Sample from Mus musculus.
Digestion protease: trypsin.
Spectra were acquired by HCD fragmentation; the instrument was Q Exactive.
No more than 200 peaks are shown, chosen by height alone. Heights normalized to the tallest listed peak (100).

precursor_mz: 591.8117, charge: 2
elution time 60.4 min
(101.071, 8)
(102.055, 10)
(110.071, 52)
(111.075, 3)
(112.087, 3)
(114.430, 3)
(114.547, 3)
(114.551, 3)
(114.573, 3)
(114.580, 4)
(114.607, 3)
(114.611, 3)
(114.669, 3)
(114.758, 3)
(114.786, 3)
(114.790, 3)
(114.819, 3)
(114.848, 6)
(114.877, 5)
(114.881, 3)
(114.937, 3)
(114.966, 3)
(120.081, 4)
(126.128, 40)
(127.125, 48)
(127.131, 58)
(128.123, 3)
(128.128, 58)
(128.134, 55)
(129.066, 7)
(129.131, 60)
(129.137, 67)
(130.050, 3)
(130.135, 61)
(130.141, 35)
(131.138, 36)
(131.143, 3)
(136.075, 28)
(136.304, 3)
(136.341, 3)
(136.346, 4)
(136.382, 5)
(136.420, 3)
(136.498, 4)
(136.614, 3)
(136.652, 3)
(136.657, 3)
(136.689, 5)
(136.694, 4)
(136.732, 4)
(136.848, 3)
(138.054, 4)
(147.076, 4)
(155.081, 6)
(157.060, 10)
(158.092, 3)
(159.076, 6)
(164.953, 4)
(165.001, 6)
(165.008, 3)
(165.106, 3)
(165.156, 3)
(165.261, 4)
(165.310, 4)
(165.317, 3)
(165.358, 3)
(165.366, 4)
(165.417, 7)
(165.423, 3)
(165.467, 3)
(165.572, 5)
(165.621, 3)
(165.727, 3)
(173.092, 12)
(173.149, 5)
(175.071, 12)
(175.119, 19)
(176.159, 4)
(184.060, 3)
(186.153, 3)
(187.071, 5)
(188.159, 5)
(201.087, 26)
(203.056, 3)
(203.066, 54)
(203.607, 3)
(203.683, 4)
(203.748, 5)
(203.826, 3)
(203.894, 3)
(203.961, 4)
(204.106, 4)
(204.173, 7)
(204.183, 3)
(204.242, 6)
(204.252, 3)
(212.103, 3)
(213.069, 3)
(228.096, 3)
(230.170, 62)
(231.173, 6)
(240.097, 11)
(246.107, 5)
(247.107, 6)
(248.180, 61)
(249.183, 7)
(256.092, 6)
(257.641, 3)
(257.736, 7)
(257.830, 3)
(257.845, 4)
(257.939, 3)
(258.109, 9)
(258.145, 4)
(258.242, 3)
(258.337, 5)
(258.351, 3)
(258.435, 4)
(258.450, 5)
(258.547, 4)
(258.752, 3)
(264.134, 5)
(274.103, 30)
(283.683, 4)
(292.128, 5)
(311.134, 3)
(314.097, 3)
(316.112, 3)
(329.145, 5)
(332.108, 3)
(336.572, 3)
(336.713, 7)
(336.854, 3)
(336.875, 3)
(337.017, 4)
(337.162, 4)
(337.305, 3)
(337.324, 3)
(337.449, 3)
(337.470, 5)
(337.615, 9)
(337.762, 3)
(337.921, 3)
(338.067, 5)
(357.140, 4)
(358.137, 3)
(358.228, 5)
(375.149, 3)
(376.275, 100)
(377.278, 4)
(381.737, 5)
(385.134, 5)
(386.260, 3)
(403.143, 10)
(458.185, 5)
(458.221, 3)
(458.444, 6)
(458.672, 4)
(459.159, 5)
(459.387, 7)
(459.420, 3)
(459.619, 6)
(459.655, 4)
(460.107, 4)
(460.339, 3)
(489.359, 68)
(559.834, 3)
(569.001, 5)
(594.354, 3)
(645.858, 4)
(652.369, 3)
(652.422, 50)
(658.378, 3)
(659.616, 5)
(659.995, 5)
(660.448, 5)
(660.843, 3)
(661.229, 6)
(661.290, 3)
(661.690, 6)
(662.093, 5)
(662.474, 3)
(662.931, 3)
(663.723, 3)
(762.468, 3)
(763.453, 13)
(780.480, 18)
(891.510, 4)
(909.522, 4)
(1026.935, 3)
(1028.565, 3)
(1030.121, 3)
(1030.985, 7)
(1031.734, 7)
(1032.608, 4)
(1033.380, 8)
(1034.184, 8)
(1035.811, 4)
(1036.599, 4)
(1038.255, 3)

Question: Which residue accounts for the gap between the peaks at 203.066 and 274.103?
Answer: Observed difference: 71.037. Matching residue: alanine (A). Residue mass: 71.037.

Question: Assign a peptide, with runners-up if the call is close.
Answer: {"SDAEQYLK[TMT6plex]": "99%"}

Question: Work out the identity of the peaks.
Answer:
mz,ion
101.07,imm. Q
102.06,imm. E
126.13,reporter
127.13,reporter
127.13,reporter
128.12,reporter
128.13,reporter
128.13,reporter
129.13,reporter
129.14,reporter
130.14,reporter
130.14,reporter
131.14,reporter
131.14,reporter
136.08,imm. Y
175.07,a2
203.07,b2
230.17,cleaved tag
231.17,cleaved tag isotope
246.11,a3
256.09,b3-H2O
274.10,b3
311.13,internal AEQ-H2O
316.11,internal DAE
329.15,internal AEQ
375.15,a4
376.28,y1
377.28,y1 isotope
385.13,b4-H2O
403.14,b4
489.36,y2
652.42,y3
762.47,y4-H2O
763.45,y4-NH3
780.48,y4
891.51,y5-H2O
909.52,y5

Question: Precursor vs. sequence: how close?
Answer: Taking 591.8138 as the calculated m/z, the error equals -3.6 ppm.

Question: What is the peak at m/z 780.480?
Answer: You are looking at y4 at m/z 780.480, which corresponds to the last 4 residues (QYLK), charge 1+.